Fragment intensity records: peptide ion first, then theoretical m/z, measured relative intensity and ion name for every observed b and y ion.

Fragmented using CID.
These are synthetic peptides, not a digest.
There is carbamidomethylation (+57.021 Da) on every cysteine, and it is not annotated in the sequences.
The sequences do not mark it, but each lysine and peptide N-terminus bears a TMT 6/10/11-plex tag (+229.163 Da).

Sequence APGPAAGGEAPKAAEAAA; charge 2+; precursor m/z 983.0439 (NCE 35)
```text
m/z 301.207: 8 "b1";
m/z 455.282: 3 "b3";
m/z 623.371: 6 "b5";
m/z 694.409: 9 "b6";
m/z 731.925: 11 "b12^2+";
m/z 751.430: 4 "b7";
m/z 755.907: 8 "y15^2+";
m/z 767.443: 12 "b13^2+";
m/z 784.418: 3 "y16^2+";
m/z 802.962: 1 "b14^2+";
m/z 808.451: 3 "b8";
m/z 832.944: 100 "y17^2+";
m/z 860.504: 3 "y7";
m/z 867.483: 38 "b15^2+";
m/z 903.002: 70 "b16^2+";
m/z 937.494: 25 "b9";
m/z 938.520: 73 "b17^2+";
m/z 957.557: 30 "y8";
m/z 1008.531: 13 "b10";
m/z 1028.594: 21 "y9";
m/z 1157.636: 3 "y10";
m/z 1214.658: 7 "y11";
m/z 1271.679: 21 "y12";
m/z 1342.716: 8 "y13";
m/z 1413.754: 2 "y14";
m/z 1510.806: 5 "y15";
m/z 1567.828: 3 "y16";
m/z 1664.880: 30 "y17"
```

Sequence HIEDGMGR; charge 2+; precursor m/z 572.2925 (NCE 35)
```text
m/z 175.119: 3 "y1";
m/z 232.140: 1 "y2";
m/z 363.181: 2 "y3";
m/z 367.229: 15 "b1";
m/z 391.206: 8 "b5^2+";
m/z 420.202: 100 "y4";
m/z 456.726: 3 "b6^2+";
m/z 480.313: 10 "b2";
m/z 485.237: 3 "b7^2+";
m/z 535.229: 15 "y5";
m/z 609.356: 15 "b3";
m/z 664.272: 9 "y6";
m/z 724.383: 95 "b4";
m/z 777.356: 17 "y7";
m/z 781.404: 5 "b5";
m/z 912.445: 5 "b6";
m/z 969.466: 8 "b7"
```

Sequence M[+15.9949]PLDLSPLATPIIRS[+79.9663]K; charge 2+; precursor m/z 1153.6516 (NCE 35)
```text
m/z 376.276: 20 "y1";
m/z 377.206: 10 "b1";
m/z 474.258: 2 "b2";
m/z 543.274: 3 "y2";
m/z 587.342: 10 "b3";
m/z 597.844: 3 "y8^2+";
m/z 654.386: 1 "y9^2+";
m/z 699.375: 10 "y3";
m/z 702.369: 37 "b4";
m/z 702.912: 6 "y10^2+";
m/z 746.429: 4 "y11^2+";
m/z 802.971: 7 "y12^2+";
m/z 812.459: 12 "y4";
m/z 815.453: 20 "b5";
m/z 860.484: 6 "y13^2+";
m/z 882.518: 7 "b14^2+";
m/z 902.485: 22 "b6";
m/z 917.026: 47 "y14^2+";
m/z 925.543: 15 "y5";
m/z 966.017: 85 "b15^2+";
m/z 999.538: 12 "b7";
m/z 1022.596: 32 "y6";
m/z 1112.622: 100 "b8";
m/z 1123.644: 73 "y7";
m/z 1183.659: 13 "b9";
m/z 1194.681: 9 "y8";
m/z 1284.707: 12 "b10";
m/z 1307.765: 11 "y9";
m/z 1404.818: 16 "y10";
m/z 1491.850: 11 "y11";
m/z 1494.844: 4 "b12";
m/z 1604.934: 40 "y12";
m/z 1607.928: 6 "b13";
m/z 1719.961: 5 "y13";
m/z 1764.029: 3 "b14";
m/z 1833.045: 14 "y14";
m/z 1930.098: 15 "y15";
m/z 1931.027: 11 "b15"
```

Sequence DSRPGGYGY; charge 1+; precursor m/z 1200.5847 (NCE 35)
```text
m/z 588.330: 2 "b3";
m/z 613.262: 4 "y6";
m/z 856.395: 100 "y8";
m/z 1019.511: 1 "b8"
```

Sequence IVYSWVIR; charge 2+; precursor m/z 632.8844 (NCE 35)
```text
m/z 288.203: 2 "y2";
m/z 343.254: 47 "b1";
m/z 387.271: 3 "y3";
m/z 442.323: 28 "b2";
m/z 573.351: 6 "y4";
m/z 605.386: 20 "b3";
m/z 660.383: 13 "y5";
m/z 692.418: 24 "b4";
m/z 823.446: 46 "y6";
m/z 878.497: 42 "b5";
m/z 922.515: 100 "y7";
m/z 977.566: 69 "b6";
m/z 1090.650: 37 "b7"
```